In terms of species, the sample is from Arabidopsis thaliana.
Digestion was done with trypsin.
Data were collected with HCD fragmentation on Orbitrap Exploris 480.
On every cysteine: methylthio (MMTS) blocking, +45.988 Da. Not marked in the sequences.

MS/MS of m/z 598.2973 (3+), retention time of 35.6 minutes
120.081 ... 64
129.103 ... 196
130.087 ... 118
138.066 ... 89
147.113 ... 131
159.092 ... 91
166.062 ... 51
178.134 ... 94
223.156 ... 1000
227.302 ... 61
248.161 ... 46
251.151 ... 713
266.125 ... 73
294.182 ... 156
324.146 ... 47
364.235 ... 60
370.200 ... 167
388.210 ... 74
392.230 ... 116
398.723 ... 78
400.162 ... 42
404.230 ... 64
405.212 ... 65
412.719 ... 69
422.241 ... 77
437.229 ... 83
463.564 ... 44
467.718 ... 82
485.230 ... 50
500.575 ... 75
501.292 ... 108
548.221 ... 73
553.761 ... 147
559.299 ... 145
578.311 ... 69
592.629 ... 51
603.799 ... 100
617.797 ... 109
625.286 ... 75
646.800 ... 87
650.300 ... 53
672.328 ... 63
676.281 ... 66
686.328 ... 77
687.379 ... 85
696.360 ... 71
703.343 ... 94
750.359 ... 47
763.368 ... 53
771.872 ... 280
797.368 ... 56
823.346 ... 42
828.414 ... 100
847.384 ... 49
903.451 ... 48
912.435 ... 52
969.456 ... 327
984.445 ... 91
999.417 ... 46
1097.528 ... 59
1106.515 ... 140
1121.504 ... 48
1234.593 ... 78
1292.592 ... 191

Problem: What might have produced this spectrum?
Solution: HIHIWHGSEHHQFK
Estimated confidence: 99%

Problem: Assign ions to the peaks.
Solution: imm. F at 120.081, y(1)-H2O at 129.103, y(1)-NH3 at 130.087, y(1) at 147.113, imm. W at 159.092, a(2) at 223.156, b(2) at 251.151, internal-HQ at 266.125, y(2) at 294.182, internal-WH at 324.146, internal-IHI at 364.235, b(3)-H2O at 370.200, b(3) at 388.210, y(3)-H2O at 404.230, y(3)-NH3 at 405.212, b(6)^2 at 412.719, y(3) at 422.241, internal-HIW at 437.229, y(8)^2 at 485.230, b(4) at 501.292, y(9)^2 at 553.761, y(4) at 559.299, prec-NH3^3 at 592.629, b(10)^2 at 617.797, y(10)^2 at 646.800, b(11)^2 at 686.328, b(5) at 687.379, y(5) at 696.360, y(11)^2 at 703.343, b(12)^2 at 750.359, y(12)^2 at 771.872, y(13)^2 at 828.414, y(7) at 912.435, y(8) at 969.456, b(9) at 1097.528, y(9) at 1106.515, b(10) at 1234.593, y(10) at 1292.592

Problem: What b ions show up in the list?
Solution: b2, b3, b4, b5, b6, b9, b10, b11 and b12.

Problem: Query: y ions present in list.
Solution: y1, y2, y3, y4, y5, y7, y8, y9, y10, y11, y12 and y13.

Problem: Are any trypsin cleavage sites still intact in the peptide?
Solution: No, none.